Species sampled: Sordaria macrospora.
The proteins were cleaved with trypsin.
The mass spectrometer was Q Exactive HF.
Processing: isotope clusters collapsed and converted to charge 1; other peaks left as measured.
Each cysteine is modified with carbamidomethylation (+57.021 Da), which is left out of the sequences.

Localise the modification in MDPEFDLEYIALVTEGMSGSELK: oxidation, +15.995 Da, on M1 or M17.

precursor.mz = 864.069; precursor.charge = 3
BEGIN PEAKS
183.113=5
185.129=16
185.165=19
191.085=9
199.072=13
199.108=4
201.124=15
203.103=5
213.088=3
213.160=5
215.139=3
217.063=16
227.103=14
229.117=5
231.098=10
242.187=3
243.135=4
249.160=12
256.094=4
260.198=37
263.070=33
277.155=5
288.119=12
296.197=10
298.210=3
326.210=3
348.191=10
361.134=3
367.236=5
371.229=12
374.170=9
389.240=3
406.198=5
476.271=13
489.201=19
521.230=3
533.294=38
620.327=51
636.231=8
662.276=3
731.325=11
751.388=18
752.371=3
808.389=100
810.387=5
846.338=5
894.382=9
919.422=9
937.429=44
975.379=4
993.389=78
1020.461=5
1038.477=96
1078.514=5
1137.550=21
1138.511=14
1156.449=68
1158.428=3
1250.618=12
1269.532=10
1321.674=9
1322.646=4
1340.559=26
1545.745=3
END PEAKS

Placement on M1 fits y8 at 808.389, b8 at 993.389 and y10 at 1038.477; placement on M17 does not. The residue carrying it is M1: M(ox)DPEFDLEYIALVTEGMSGSELK.

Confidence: 99%
Interpreted peaks:
260.198: y2
389.240: y3
476.271: y4
533.294: y5
620.327: y6
808.389: y8
937.429: y9
1038.477: y10
1137.550: y11
1250.618: y12
1321.674: y13
263.070: b2
636.231: b5
993.389: b8
1156.449: b9
1269.532: b10
1340.559: b11
242.187: y2-H2O
371.229: y3-H2O
919.422: y9-H2O
1020.461: y10-H2O
199.072: b2-CH4SO
846.338: b7-H2O
975.379: b8-H2O
183.113: internal VT-H2O
185.129: internal IA
185.165: internal LV-CO
199.108: internal PE-CO
201.124: internal VT
203.103: internal TE-CO
213.088: internal DP
213.160: internal LV
215.139: internal LE-CO
227.103: internal PE
229.117: internal DL
231.098: internal TE
243.135: internal LE
249.160: internal YI-CO
277.155: internal YI
288.119: internal TEG
298.210: internal IAL
348.191: internal YIA
361.134: internal SGSE
374.170: internal PEF
406.198: internal LEY
489.201: internal DPEF
731.325: internal PEFDLE